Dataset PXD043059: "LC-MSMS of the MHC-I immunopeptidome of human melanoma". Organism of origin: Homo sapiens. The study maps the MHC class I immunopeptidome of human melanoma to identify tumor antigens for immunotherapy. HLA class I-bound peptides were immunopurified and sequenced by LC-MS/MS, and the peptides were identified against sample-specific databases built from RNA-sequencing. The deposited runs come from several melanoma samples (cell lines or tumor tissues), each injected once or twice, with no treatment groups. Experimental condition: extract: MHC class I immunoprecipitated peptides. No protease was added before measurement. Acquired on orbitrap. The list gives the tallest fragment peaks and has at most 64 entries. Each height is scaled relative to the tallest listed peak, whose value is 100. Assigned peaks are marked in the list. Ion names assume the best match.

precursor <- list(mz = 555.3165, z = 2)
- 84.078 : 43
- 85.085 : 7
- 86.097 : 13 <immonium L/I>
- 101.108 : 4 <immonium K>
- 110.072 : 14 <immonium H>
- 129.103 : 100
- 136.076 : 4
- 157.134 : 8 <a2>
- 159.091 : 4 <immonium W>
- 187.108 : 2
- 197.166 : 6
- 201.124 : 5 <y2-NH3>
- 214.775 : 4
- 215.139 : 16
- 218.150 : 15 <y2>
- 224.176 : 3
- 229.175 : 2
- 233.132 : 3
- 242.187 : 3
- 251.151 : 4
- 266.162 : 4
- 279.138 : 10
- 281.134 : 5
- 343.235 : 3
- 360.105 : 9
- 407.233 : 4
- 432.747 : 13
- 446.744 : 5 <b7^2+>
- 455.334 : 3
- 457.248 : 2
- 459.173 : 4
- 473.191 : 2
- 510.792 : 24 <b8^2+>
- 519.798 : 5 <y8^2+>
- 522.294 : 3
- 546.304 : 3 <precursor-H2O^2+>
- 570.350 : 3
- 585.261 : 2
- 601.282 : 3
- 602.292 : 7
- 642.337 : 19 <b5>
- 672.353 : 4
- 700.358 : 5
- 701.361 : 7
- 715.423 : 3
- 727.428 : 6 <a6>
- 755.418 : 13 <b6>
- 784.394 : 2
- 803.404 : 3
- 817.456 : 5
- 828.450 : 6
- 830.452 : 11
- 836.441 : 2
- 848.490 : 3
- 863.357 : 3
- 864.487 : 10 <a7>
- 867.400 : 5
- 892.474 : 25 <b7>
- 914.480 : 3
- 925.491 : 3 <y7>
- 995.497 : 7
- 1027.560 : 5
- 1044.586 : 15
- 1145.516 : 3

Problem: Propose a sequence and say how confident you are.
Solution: ALWRDLHKA
Confidence in the match: 0.99